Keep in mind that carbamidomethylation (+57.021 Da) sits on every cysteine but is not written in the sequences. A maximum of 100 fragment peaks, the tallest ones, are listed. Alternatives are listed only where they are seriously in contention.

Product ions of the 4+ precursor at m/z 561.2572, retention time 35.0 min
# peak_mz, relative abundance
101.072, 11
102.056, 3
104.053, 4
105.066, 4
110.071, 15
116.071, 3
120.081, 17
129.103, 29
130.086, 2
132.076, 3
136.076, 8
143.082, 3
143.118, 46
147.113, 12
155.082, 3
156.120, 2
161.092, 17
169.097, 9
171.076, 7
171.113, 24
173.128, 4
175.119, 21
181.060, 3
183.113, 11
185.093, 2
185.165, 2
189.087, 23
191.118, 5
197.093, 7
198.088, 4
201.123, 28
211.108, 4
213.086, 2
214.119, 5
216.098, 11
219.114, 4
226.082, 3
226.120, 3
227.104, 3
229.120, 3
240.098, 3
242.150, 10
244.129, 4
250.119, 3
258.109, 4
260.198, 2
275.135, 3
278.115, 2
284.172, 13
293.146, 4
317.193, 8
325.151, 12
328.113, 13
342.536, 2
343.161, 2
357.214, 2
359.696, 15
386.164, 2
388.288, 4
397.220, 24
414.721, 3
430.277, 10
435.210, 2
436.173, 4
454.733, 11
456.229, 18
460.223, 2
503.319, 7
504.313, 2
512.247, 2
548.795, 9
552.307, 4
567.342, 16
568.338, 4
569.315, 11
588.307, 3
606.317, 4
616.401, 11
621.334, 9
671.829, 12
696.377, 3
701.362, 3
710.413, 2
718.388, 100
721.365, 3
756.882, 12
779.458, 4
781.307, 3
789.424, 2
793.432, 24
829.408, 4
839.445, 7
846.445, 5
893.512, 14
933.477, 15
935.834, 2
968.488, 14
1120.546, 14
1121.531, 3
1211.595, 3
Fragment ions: {"175.119": "y1", "317.193": "y3", "430.277": "y4", "567.342": "y5", "284.172": "y5++", "696.377": "y6", "793.432": "y7", "397.220": "y7++", "454.733": "y8++", "512.247": "y9++", "1120.546": "y10", "214.119": "b2", "197.093": "b2-NH3", "325.151": "b3-NH3", "328.113": "internal-PDD", "101.072": "imm Q", "102.056": "imm E", "104.053": "imm M", "110.071": "imm H"}
Peptide: VNQDMCM[+15.9949]KVPDDPEHLAAR - 0.55; else VNQDM[+15.9949]CMKVPDDPEHLAAR - 0.45
The peaks do not settle the modification site.
From protein: Lambda-crystallin homolog (CRYL1, Q9Y2S2) | Location: 280-298
Further peaks fit a co-eluting peptide: GIAVMDKEGNVLGHSR (3+, m/z 561.63): b2 171.113, b3 242.150, y4 456.229, y5 569.315, y8 839.445, y9 968.488

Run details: The biological material was derived from Homo sapiens. Recorded for this sample: run type: fraction series; material: kidney cortex biopsy, pooled; fraction: gel slice 16. Digestion enzyme: trypsin. The instrument in this experiment was Q Exactive HF.